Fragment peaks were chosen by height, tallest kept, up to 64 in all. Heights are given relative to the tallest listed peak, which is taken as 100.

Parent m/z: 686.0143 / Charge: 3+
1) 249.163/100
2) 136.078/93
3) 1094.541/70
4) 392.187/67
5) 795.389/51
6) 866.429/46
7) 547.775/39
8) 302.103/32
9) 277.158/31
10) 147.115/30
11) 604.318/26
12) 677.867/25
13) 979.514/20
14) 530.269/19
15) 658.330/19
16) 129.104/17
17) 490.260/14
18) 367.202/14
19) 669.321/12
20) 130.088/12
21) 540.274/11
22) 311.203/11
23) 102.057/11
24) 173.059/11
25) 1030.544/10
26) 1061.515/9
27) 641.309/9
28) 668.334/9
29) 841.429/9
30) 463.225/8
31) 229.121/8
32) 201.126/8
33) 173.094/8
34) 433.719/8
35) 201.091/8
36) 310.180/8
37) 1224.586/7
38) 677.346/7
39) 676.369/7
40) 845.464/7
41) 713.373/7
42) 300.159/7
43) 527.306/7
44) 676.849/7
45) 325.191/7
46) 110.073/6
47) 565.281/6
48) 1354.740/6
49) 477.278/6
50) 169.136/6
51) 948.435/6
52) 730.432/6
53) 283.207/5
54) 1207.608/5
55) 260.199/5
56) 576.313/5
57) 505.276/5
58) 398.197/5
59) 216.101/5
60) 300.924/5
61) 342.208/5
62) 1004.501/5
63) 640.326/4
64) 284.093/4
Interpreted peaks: imm(E) = 102.057 | imm(H) = 110.073 | y1-18 = 129.104 | y1-17 = 130.088 | imm(Y) = 136.078 | y1 = 147.115 | b2 = 173.059 | y2 = 260.199 | b3-18 = 284.093 | b3 = 302.103 | internal PVQ = 325.191 | internal YHII = 527.306 | y12^2 = 677.867 | y6 = 730.432 | y7 = 845.464 | y9 = 1030.544 | y12 = 1354.740
Top candidate: DGEVTAEPVQGQN(+0.98)GYHIIK
Certainty: strong
Formula: C89H138N24O32; Precursor error: +14.7 ppm; Share of listed intensity explained: 28%; Backbone bonds with an ion: 8 of 18; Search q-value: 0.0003; Observed mass: 2055.021 Da; Residues the ladder does not order: D1-G2, V4-E7, P8-Q10, G11-Q12, G14-I17

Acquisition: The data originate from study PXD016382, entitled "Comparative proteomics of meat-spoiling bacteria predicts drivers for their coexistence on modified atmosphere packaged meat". Recorded for this sample: material: bacterial cells; medium: meat simulation medium; time: exponential growth phase. The proteins underwent trypsin digestion. Setup: Q Exactive HF-X, HCD.